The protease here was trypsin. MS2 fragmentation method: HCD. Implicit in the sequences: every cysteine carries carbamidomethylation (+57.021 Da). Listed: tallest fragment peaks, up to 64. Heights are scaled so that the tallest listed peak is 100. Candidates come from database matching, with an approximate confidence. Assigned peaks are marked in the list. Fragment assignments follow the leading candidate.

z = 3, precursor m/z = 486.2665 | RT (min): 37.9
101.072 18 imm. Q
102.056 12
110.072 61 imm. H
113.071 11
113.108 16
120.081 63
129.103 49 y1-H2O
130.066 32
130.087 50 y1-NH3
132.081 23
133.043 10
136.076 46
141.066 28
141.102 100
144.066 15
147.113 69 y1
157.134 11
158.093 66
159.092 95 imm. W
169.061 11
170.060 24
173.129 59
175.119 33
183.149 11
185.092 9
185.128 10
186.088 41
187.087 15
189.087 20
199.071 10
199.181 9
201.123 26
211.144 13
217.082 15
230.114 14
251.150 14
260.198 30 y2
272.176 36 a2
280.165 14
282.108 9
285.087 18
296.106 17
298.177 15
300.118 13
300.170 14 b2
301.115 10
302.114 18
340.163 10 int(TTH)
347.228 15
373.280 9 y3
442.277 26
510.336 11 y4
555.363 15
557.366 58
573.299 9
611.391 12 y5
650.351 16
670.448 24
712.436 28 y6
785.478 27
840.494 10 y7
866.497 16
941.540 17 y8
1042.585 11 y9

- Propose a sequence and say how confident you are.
  IWDTTQTTHILK, secure

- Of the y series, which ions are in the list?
  y1, y2, y3, y4, y5, y6, y7, y8 and y9.

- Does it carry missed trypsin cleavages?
  Count: 0.

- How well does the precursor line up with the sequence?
  Referenced to the computed m/z of 486.2647, the error is +3.8 ppm.

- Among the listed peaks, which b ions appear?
  b2.